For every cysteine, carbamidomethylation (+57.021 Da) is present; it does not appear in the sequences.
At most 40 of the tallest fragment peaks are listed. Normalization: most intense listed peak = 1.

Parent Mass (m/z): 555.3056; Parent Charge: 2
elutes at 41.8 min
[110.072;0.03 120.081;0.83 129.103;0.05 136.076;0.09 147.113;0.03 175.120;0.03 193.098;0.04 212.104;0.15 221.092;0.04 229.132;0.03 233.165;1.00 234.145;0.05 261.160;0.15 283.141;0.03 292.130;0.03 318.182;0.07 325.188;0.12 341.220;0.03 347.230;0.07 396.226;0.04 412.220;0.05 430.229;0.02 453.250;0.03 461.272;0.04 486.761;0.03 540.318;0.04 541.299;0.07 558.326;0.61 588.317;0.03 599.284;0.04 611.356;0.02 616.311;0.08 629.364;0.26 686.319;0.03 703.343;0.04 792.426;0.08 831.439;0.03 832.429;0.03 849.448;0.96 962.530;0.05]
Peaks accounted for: imm. F (120.081), y1-H2O (129.103), imm. Y (136.076), y1 (147.113), int GY-CO (193.098), int PN (212.104), int GY (221.092), a2 (233.165), y2 (234.145), b2 (261.160), int APN (283.141), int GYA (292.130), b3 (318.182), int PNL (325.188), y3 (347.230), int APNL (396.226), int PNLS (412.220), y4 (461.272), y5-H2O (540.318), y5-NH3 (541.299), y5 (558.326), y6-H2O (611.356), y6 (629.364), y7 (792.426), y8-H2O (831.439), y8-NH3 (832.429), y8 (849.448), y9 (962.530)
Peptide: FIGYAPNLSK, probability 0.99
Elemental formula: C53H80N12O14
Precursor mass error: +4.5 ppm
Backbone bonds with an ion: 9 of 9
From protein: Procollagen-lysine,2-oxoglutarate 5-dioxygenase 1 (PLOD1, Q02809)
Position in protein: 157-166
Organism: Homo sapiens
Measured neutral mass: 1108.597 Da
Residues whose order the peaks leave open: none

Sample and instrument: Sample source (organism): Homo sapiens. Peptide fragmentation: HCD.